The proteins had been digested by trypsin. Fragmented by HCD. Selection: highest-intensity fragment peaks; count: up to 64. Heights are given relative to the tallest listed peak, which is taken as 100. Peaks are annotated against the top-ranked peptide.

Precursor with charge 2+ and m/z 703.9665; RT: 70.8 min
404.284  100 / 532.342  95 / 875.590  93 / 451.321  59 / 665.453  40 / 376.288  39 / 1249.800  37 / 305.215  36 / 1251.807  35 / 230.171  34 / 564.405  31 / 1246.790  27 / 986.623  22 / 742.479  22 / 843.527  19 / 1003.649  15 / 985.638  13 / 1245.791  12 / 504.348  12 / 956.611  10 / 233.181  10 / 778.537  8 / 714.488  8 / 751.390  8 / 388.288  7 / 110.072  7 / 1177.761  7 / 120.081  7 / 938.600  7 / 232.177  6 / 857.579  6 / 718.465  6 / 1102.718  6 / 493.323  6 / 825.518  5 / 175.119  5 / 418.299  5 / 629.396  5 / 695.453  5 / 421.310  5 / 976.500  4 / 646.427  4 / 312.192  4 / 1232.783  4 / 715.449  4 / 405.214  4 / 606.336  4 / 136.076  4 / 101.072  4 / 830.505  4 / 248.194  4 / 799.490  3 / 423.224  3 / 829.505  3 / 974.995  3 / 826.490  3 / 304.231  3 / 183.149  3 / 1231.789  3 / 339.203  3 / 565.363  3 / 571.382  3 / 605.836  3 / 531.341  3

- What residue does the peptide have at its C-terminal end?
  Lysine, symbol K.

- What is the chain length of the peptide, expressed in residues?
  7 residues.

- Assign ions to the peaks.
  451.321 = y1 +K[TMTpro], 564.405 = y2 +L, 665.453 = y3 +T, 778.537 = y4 +L, 875.590 = y5 +P, 1003.649 = y6 +Q, 404.284 = b1 +[TMTpro]-V, 532.342 = b2 +Q, 629.396 = b3 +P, 742.479 = b4 +L, 843.527 = b5 +T, 956.611 = b6 +L, 857.579 = y5-H2O, 985.638 = y6-H2O, 986.623 = y6-NH3, 493.323 = y6-H2O(2+), 825.518 = b5-H2O, 938.600 = b6-H2O, 376.288 = a1, 504.348 = a2, 714.488 = a4, 695.453 = precursor-NH3(2+), 312.192 = PLT internal, 339.203 = QPL internal, 101.072 = imm. Q, 305.215 = tag ion

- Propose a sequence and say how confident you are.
  [TMTpro]-VQPLTLK[TMTpro] [very high]

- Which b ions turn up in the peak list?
  b1, b2, b3, b4, b5 and b6.

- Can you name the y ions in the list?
  y1, y2, y3, y4, y5 and y6.

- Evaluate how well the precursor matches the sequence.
  Referenced to the computed m/z of 703.9650, the error is +2.2 ppm.